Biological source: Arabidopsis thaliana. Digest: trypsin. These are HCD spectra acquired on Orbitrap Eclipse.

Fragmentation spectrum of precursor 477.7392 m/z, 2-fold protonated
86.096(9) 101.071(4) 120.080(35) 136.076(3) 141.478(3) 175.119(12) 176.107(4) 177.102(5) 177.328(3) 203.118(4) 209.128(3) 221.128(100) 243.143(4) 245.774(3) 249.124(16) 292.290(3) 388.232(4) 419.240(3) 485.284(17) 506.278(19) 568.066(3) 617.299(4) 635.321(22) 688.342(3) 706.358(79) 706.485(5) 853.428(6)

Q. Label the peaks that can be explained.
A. 175.119: y1, 506.278: y4, 635.321: y5, 706.358: y6, 853.428: y7, 249.124: b2, 688.342: y6-H2O, 221.128: a2, 86.096: immonium L/I, 120.080: immonium F

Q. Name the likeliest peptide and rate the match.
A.
1. TFAESIMR: 0.99

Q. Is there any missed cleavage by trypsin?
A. No.